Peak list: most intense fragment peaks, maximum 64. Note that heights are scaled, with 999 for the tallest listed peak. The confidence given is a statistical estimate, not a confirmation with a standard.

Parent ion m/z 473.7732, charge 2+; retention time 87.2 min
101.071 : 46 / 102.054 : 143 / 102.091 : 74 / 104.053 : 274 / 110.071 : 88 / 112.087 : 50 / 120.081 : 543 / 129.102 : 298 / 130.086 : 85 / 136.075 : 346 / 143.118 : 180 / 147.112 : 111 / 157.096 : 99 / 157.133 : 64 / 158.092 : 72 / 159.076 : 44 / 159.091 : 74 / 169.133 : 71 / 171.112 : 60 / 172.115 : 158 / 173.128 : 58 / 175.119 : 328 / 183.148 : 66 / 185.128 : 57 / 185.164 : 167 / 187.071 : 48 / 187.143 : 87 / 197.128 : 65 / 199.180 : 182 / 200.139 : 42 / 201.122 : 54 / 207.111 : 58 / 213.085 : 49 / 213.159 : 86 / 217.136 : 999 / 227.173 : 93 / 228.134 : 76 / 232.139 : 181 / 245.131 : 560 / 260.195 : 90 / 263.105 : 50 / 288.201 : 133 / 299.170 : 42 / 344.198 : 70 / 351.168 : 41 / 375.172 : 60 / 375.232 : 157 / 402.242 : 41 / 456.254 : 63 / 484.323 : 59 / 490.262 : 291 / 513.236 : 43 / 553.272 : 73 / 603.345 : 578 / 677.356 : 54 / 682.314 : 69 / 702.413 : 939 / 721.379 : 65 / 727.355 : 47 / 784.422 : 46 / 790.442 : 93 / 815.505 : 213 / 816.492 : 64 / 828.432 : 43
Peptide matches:
* MLVIDISR [0.99]
Modifications: none
Formula: C41H75N11O12S
Theoretical neutral mass: 945.5317 Da
Precursor mass error: +0.1 ppm
Bonds covered: 6 of 7
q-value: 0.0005
Observed mass: 945.532 Da
Annotated peaks: 175.119 y1; 375.232 y3; 490.262 y4; 603.345 y5; 702.413 y6; 815.505 y7; 245.131 b2; 344.198 b3; 158.092 y1-NH3; 217.136 a2; 173.128 int IS-CO; 185.164 int LV-CO; 201.122 int IS; 213.159 int LV; 104.053 immonium M; 112.087 immonium R-NH3

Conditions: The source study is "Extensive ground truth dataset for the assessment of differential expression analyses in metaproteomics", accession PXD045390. Proteolysis: trypsin. MS2 spectra: HCD, acquired on Orbitrap Exploris 480.